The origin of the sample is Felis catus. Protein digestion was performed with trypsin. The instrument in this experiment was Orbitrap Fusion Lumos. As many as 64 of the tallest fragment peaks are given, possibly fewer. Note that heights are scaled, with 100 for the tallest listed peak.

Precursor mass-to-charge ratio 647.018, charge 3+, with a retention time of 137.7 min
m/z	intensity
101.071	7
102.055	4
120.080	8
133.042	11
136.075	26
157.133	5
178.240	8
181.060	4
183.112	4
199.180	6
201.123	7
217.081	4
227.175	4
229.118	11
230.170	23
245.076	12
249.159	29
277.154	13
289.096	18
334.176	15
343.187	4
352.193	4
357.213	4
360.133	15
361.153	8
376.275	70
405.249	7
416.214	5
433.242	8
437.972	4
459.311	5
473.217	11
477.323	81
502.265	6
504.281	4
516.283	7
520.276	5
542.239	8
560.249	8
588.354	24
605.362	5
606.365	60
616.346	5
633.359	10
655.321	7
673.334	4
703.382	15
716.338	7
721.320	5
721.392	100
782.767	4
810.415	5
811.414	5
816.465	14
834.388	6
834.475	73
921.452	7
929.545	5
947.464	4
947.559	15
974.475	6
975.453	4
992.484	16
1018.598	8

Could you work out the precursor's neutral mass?
(m/z − 1.00728) × 3 = 1938.032 Da.

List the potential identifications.
LYGVSLC(cam)QAILDETK(tmt) (prob. 99%)

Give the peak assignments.
721.392 [y4]; 477.323 [y2]; 834.475 [y5]; 376.275 [y1]; 606.365 [y3]; 249.159 [a2]; 136.075 [imm Y]; 588.354 [y3-H2O]; 230.170 [tag ion]; 289.096 [int C(cam)Q]; 992.484 [b9]; 947.559 [y6]; 703.382 [y4-H2O]; 360.133 [int C(cam)QA]; 334.176 [b3]; 816.465 [y5-H2O]; 277.154 [b2]; 245.076 [int DE]; 133.042 [imm C(cam)]; 473.217 [int LC(cam)QA]; 229.118 [int LD]; 633.359 [b6]; 361.153 [int SLC(cam)]; 1018.598 [y7]; 433.242 [b4]; 201.123 [int SL]; 921.452 [b8]; 101.071 [imm Q]; 405.249 [a4]; 502.265 [b5-H2O]; 974.475 [b9-H2O]; 199.180 [int IL-CO]; 929.545 [y6-H2O]; 605.362 [a6]; 520.276 [b5]; 459.311 [y2-H2O]; 217.081 [int DE-CO]; 975.453 [b9-NH3]; 357.213 [int GVSL]; 183.112 [int SL-H2O]; 352.193 [y4-H2O^2+]; 102.055 [imm E]; 227.175 [int IL]

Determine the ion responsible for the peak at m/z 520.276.
The signal at m/z 520.276 corresponds to b5, namely the first 5 residues (LYGVS), charge 1+.

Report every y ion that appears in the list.
y1, y2, y3, y4, y5, y6 and y7.